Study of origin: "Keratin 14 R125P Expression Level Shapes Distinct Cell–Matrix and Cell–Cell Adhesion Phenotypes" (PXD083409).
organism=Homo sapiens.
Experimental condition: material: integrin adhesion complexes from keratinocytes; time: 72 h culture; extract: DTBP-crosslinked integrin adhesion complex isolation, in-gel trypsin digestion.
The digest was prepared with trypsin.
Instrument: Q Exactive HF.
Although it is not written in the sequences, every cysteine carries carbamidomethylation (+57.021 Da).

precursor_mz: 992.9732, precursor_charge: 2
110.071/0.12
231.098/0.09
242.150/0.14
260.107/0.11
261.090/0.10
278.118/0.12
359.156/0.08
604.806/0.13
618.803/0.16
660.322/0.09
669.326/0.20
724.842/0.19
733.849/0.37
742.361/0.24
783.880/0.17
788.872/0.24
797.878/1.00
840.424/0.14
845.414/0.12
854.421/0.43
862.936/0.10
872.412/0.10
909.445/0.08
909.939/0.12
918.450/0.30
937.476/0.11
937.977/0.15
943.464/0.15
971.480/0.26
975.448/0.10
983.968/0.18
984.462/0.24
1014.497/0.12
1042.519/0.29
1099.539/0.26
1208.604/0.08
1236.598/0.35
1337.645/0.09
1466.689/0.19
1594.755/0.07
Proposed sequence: TEELNREVAGHTEQLQM
Est. probability: 99%
Calculated monoisotopic mass: 1983.9320 Da
Error: -0.1 ppm
Bonds covered: 11 of 16
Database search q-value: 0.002
Protein match: Keratin, type I cytoskeletal 19 (KRT19, P08727)
Taxon: Homo sapiens
Measured neutral mass: 1983.932 Da
Specificity: one end was not made by the enzyme
Order not fixed by the main ion series: T1-E2, E3-E7
Identified fragments:
  110.071 imm H
  231.098 b(2)
  242.150 internal-QL
  260.107 y(2)-18
  261.090 y(2)-17
  278.118 y(2)
  359.156 internal-TEQ
  618.803 b(11)^2+
  660.322 b(12)-18^2+
  669.326 b(12)^2+
  724.842 b(13)-18^2+
  733.849 b(13)^2+
  788.872 b(14)-18^2+
  797.878 b(14)^2+
  845.414 b(15)-18^2+
  854.421 b(15)^2+
  872.412 b(7)
  909.445 b(16)-18^2+
  909.939 b(16)-17^2+
  918.450 b(16)^2+
  971.480 b(8)
  983.968 p-18^2+
  984.462 p-17^2+
  1042.519 b(9)
  1099.539 b(10)
  1208.604 a(11)
  1236.598 b(11)
  1337.645 b(12)
  1466.689 b(13)
  1594.755 b(14)